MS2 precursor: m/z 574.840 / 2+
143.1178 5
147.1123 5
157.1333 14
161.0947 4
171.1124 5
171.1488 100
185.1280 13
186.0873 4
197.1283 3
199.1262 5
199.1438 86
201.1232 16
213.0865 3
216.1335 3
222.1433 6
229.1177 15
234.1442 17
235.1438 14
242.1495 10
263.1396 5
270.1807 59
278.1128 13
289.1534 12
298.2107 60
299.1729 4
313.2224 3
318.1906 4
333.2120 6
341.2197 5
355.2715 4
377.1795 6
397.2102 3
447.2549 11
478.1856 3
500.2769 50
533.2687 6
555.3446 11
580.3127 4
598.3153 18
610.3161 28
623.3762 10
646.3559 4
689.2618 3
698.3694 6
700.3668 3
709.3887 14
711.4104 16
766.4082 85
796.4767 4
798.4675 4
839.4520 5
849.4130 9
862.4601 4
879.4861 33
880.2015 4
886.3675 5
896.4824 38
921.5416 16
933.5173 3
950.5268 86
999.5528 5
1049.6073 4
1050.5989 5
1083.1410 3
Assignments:
- 143.1178: internal VA-CO
- 147.1123: y1
- 157.1333: internal AL-CO
- 171.1124: internal VA
- 171.1488: a2
- 185.1280: internal AL
- 199.1438: b2
- 216.1335: y2-H2O
- 234.1442: y2
- 235.1438: internal VY-CO
- 242.1495: internal ALG
- 263.1396: internal VY
- 270.1807: b3
- 278.1128: internal YN
- 333.2120: y3
- 341.2197: internal VALG
- 377.1795: internal VYN
- 447.2549: y4
- 610.3161: y5
- 709.3887: y6
- 766.4082: y7
- 862.4601: y8-NH3
- 879.4861: y8
- 950.5268: y9
Best match: VVALGVYNVSK
Assignment confidence: 99%
PTMs: none
Theoretical neutral mass: 1147.6601 Da
Share of listed intensity explained: 62%
Cleavages seen: 9 of 10
Protein match: Dehydrogenase/reductase SDR family member 2, mitochondrial (DHRS2, Q13268)
Organism: Homo sapiens
Precursor neutral mass: 1147.665 Da

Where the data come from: Taxonomy: Homo sapiens. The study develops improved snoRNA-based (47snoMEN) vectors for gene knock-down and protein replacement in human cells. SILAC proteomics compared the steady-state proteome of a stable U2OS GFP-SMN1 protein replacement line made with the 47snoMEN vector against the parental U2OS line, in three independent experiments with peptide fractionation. Sample conditions: strain: U2OS; material: whole cell lysate; method: SILAC (light vs heavy arginine), Q Exactive Top10 DDA. Spectra were acquired by HCD fragmentation.